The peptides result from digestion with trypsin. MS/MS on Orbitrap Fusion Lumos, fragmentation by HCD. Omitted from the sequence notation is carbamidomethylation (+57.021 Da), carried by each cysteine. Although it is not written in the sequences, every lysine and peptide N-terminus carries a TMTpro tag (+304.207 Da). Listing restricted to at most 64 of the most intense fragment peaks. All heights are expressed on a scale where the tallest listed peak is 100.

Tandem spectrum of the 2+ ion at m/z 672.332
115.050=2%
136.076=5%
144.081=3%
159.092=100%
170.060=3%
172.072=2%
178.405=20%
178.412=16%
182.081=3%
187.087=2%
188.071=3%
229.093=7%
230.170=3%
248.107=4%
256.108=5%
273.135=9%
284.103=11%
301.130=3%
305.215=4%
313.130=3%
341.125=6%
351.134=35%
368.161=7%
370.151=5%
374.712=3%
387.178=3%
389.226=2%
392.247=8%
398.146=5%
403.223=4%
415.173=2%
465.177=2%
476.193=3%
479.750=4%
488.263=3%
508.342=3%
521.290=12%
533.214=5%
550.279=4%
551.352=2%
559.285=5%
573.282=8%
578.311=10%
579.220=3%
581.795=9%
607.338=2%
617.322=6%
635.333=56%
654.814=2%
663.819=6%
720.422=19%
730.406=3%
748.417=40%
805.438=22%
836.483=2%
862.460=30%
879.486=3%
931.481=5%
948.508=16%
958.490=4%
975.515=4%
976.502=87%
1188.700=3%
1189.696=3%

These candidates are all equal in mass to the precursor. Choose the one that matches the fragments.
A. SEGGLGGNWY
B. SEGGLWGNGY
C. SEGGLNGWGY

A fits best. Matched b and y ions per candidate: 10 for A, 6 for B and 7 for C.

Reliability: 0.99
Fragment matches:
int. GG	115.050
imm(Y)	136.076
imm(W)	159.092
int. GN	172.072
y1	182.081
int. GGN	229.093
int. NW-CO	273.135
int. NW	301.130
intact tag	305.215
y2	368.161
b1	392.247
int. GGNW	415.173
y3-NH3	465.177
b2	521.290
b3	578.311
y5-NH3	579.220
a4	607.338
b4-H2O	617.322
b4	635.333
precursor-NH3 2+	663.819
a5	720.422
b5-H2O	730.406
b5	748.417
b6	805.438
b7	862.460
a8	948.508
b8-H2O	958.490
b8	976.502